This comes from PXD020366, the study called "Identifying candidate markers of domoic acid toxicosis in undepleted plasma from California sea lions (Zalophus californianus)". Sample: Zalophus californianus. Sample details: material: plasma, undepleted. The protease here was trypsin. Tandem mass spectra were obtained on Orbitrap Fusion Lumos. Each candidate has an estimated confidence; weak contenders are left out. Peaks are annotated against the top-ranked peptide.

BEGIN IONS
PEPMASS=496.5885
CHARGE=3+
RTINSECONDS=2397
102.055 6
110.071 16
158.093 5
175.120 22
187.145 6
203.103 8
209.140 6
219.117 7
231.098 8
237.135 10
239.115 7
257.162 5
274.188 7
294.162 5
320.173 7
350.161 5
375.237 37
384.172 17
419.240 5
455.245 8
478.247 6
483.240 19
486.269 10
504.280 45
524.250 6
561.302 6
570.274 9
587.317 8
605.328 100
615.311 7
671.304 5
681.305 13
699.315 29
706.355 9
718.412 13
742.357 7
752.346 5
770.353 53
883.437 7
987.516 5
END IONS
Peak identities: 175.120: y1 +R; 274.188: y2 +V; 375.237: y3 +T; 504.280: y4 +E; 605.328: y5 +T; 718.412: y6 +L; 384.172: b3 +M[Oxidation]VH; 483.240: b4 +V; 570.274: b5 +S; 699.315: b6 +E; 350.161: b6^2; 770.353: b7 +A; 883.437: b8 +L; 158.093: y1-NH3; 257.162: y2-NH3; 486.269: y4-H2O; 587.317: y5-H2O; 294.162: y5-H2O^2; 987.516: y9-H2O; 320.173: b3-CH4SO; 419.240: b4-CH4SO; 681.305: b6-H2O; 706.355: b7-CH4SO; 752.346: b7-H2O; 219.117: a2; 455.245: a4; 742.357: a7; 203.103: internal-TE-CO; 209.140: internal-VH-CO; 231.098: internal-TE; 237.135: internal-VH; 102.055: imm E; 110.071: imm H
Suggested sequence: M[Oxidation]VHVSEALTETVR, probability 98%
Molecular formula: C62H106N18O22S | Intensity explained: 93% | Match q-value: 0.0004 | Neutral mass: 1486.744 Da